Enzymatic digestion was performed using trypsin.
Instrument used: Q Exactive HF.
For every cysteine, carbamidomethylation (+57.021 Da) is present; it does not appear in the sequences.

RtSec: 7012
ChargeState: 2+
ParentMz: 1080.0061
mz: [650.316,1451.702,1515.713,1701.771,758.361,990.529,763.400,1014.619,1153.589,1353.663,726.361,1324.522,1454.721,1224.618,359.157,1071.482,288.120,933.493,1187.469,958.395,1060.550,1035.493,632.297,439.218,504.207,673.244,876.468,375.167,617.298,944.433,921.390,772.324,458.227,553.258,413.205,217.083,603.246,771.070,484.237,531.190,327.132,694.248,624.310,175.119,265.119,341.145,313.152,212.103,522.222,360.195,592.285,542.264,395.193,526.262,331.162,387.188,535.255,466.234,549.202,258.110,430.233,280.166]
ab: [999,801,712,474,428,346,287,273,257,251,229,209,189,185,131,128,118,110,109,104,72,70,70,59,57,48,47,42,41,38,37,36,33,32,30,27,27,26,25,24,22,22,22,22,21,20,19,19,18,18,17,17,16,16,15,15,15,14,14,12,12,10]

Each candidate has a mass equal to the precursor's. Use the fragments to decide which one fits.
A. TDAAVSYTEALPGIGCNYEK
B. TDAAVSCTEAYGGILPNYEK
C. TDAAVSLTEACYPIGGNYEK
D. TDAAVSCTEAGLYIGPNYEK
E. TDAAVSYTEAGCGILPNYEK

TDAAVSCTEAYGGILPNYEK, listed as B. Matched b and y ions by option: 8 for A, 16 for B, 7 for C, 12 for D and 12 for E.

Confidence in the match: almost certain
Fragment ions:
212.10  PN internal
217.08  b2
258.11  DAA internal
288.12  b3
331.16  a4
341.15  b4-H2O
359.16  b4
375.17  PNY internal
430.23  a5
439.22  y3
458.23  b5
504.21  PNYE internal
535.26  y4-H2O
553.26  y4
632.30  y5-H2O
650.32  y5
763.40  y6
876.47  y7
933.49  y8
990.53  y9
1071.48  prec-NH3++
1153.59  y10
1224.62  y11
1353.66  y12
1454.72  y13
1701.77  y15